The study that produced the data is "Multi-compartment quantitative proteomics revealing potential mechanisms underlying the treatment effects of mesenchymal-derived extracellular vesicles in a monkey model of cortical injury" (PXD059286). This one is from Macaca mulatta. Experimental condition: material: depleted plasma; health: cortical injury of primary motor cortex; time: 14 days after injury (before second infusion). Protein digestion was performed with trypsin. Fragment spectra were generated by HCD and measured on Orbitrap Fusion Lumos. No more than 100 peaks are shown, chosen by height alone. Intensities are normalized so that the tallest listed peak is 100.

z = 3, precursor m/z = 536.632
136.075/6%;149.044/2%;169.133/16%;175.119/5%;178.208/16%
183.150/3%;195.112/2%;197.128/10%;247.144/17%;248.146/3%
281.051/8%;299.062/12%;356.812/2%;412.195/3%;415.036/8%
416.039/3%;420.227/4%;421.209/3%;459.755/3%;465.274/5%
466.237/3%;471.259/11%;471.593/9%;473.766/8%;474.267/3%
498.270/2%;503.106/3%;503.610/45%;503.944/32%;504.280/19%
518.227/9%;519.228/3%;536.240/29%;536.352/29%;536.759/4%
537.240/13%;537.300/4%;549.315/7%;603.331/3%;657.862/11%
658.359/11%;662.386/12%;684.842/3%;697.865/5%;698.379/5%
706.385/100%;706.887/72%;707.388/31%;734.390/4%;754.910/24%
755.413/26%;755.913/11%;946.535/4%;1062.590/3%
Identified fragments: 175.12 is y1+, 549.32 is y4+, 946.54 is y7+, 473.77 is y7++, 657.86 is y10++, 706.39 is y11++, 471.26 is y11+++, 754.91 is y12++, 503.61 is y12+++, 197.13 is b2+, 697.87 is y11-NH3++, 169.13 is a2+, 195.11 is int. PP, 471.59 is y11+++ isotope, 474.27 is y7++ isotope, 503.94 is y12+++ isotope, 504.28 is y12+++ 2nd isotope, 658.36 is y10++ isotope, 706.89 is y11++ isotope, 707.39 is y11++ 2nd isotope, 755.41 is y12++ isotope, 755.91 is y12++ 2nd isotope
Peptide call: VPPPRDFHINLFR (almost certain)
Modifications: none; Elemental formula: C76H114N22O17; Monoisotopic mass: 1606.8732 Da; Explained intensity: 67%; Bond coverage: 6 of 12; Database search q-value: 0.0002; Protein match: Complement C2 (EGK_14737, A0A8J8XKY4); Measured neutral mass: 1606.874 Da